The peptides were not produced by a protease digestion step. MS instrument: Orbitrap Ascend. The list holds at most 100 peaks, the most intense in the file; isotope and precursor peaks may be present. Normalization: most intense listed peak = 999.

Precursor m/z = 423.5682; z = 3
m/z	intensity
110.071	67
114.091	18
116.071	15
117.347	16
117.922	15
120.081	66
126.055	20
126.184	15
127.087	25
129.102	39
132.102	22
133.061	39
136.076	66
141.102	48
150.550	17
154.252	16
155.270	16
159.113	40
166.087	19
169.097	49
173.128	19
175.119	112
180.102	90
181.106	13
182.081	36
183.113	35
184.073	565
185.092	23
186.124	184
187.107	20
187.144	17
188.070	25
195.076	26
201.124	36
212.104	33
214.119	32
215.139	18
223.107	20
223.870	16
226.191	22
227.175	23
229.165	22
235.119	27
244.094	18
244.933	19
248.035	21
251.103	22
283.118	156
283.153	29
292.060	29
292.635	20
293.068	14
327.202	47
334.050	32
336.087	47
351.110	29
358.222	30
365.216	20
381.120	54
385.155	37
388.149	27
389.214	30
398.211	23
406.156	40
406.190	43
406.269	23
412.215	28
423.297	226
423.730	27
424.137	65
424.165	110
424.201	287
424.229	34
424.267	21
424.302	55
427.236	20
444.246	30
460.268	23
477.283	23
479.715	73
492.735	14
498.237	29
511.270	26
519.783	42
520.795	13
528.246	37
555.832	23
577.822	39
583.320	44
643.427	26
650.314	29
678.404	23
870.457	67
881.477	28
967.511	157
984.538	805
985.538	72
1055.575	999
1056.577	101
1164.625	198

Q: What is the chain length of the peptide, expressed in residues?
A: 11 residues long.

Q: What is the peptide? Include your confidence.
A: NVAPGDRVWVR (99%)

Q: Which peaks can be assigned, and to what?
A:
| m/z | ion |
|---|---|
| 175.12 | y1 |
| 460.27 | y3 |
| 358.22 | y5^2+ |
| 444.25 | y7^2+ |
| 984.54 | y8 |
| 1055.58 | y9 |
| 577.82 | y10^2+ |
| 214.12 | b2 |
| 870.46 | y7-NH3 |
| 967.51 | y8-NH3 |
| 519.78 | y9-NH3^2+ |
| 186.12 | a2 |
| 141.10 | int AP-CO |
| 169.10 | int AP |
| 985.54 | y8 iso1 |
| 1056.58 | y9 iso1 |

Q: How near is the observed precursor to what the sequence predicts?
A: The theoretical value, m/z 423.5668, yields a relative error of +3.3 ppm.

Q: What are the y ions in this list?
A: y1, y3, y5, y7, y8, y9 and y10.

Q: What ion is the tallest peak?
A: The annotation at m/z 1055.575 is y9, which stands for the last 9 residues (APGDRVWVR), charge 1+.

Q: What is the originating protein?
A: Brefeldin A-inhibited guanine nucleotide-exchange protein 2 (ARFGEF2, Q9Y6D5), residues 1317 to 1327.